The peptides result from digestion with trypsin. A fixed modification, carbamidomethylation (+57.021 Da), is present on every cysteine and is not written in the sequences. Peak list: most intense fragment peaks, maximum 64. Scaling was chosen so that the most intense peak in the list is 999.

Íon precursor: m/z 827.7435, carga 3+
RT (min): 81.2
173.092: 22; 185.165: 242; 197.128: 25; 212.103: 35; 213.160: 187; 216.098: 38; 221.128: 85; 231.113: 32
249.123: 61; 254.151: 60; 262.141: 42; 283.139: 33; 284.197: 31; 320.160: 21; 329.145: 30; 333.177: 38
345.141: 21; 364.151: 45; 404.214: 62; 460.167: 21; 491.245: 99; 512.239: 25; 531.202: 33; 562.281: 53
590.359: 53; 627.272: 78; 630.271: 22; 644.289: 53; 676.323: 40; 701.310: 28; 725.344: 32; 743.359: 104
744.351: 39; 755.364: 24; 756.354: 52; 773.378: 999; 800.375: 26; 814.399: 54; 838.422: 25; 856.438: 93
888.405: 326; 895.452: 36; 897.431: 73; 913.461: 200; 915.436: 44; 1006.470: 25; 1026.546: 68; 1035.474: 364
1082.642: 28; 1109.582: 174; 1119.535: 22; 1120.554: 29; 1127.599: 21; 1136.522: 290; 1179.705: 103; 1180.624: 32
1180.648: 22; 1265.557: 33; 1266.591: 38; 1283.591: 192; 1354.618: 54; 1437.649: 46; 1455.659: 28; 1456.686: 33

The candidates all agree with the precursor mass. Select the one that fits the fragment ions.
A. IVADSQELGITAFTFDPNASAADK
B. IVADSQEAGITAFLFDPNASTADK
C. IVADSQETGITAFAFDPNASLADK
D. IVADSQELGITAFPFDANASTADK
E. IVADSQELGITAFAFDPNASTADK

IVADSQELGITAFTFDPNASAADK, choice A.

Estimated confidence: 99%
Peak annotations:
173.092  internal TA
185.165  a2
212.103  internal PN
213.160  b2
216.098  internal SQ
221.128  internal FT-CO
231.113  internal FT-H2O
249.123  internal FT
262.141  y2
283.139  internal PNA
284.197  b3
320.160  internal TAF
333.177  y3
345.141  internal SQE
364.151  internal TFD
404.214  y4
460.167  internal DSQE
491.245  y5
562.281  y6
676.323  y7
725.344  b7-H2O
743.359  b7
755.364  y8-H2O
756.354  y8-NH3
773.378  y8
838.422  b8-H2O
856.438  b8
888.405  y9
895.452  b9-H2O
913.461  b9
1026.546  b10
1035.474  y10
1109.582  b11-H2O
1127.599  b11
1136.522  y11
1180.624  b12-H2O
1283.591  y12
1354.618  y13